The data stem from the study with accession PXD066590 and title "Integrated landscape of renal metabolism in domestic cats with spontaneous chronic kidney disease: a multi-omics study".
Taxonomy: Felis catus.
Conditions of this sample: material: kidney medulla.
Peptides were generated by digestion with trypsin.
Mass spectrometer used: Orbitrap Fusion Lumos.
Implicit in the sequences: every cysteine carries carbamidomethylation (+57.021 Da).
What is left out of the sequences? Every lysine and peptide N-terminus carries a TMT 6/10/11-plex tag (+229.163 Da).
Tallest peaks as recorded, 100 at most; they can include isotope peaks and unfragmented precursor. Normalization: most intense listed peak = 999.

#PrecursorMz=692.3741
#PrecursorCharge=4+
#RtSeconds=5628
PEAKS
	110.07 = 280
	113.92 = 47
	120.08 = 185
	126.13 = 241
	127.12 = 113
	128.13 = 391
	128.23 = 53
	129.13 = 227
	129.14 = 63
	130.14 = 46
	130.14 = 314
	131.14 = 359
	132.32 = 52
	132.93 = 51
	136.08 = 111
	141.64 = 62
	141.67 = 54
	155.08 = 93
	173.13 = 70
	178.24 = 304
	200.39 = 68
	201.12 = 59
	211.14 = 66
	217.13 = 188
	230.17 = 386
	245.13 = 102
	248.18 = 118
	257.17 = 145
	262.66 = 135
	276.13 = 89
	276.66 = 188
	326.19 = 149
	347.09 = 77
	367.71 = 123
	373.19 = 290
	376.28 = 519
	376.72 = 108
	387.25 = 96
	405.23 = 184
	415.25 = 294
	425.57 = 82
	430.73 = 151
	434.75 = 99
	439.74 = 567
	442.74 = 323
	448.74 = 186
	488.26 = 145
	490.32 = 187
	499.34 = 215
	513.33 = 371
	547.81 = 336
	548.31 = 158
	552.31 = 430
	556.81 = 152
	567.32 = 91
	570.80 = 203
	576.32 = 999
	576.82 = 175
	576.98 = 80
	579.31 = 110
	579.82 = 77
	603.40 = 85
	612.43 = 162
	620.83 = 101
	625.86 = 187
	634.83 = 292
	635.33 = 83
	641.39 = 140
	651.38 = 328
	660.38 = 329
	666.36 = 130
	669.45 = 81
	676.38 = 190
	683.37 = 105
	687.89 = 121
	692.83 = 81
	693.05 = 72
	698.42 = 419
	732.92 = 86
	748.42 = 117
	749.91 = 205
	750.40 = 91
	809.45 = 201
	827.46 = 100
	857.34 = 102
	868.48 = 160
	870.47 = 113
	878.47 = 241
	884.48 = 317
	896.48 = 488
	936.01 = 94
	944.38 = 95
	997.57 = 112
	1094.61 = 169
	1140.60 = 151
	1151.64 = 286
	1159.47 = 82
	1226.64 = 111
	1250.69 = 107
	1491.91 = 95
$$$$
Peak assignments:
mz,ion
376.28,y1
513.33,y2
257.17,y2++
641.39,y4
698.42,y5
827.46,y6
884.48,y7
442.74,y7++
997.57,y8
1094.61,y9
547.81,y9++
1151.64,y10
576.32,y10++
1250.69,y11
625.86,y11++
676.38,y12++
749.91,y13++
936.01,y16++
620.83,y22++++
415.25,b2
552.31,b3
276.66,b3++
651.38,b4
326.19,b4++
376.72,b5++
809.45,b6
405.23,b6++
896.48,b7
448.74,b7++
1140.60,b9
570.80,b9++
634.83,b10++
567.32,y10-H2O++
367.71,b5-H2O++
878.47,b7-H2O
439.74,b7-H2O++
488.26,b8-H2O++
387.25,a2
868.48,a7
155.08,internal-GP
173.13,internal-VT-CO
201.12,internal-VT
211.14,internal-PL
217.13,internal-PF-CO
245.13,internal-PF
276.13,internal-FQ
373.19,internal-PFQ
110.07,imm(H)
120.08,imm(F)
230.17,intact tag
126.13,tag reporter
127.12,tag reporter
128.13,tag reporter
129.13,tag reporter
129.14,tag reporter
130.14,tag reporter
130.14,tag reporter
131.14,tag reporter
548.31,y9++ 13C
576.82,y10++ 13C
635.33,b10++ 13C
Sequences that fit:
* GQHVTGSPFQFTVGPLGEGGAHK, confident
PTMs: only the fixed ones; Molecular formula: C119[13C]8H194N32[15N]2O35; Monoisotopic mass: 2765.4655 Da; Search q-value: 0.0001; Source protein: Calponin-homology (CH) domain-containing protein (FLNB, A0ABI7YC43); Residues: 2204-2226; Precursor neutral mass: 2765.467 Da; Stretches of unproven order: P8-F9, G20-A21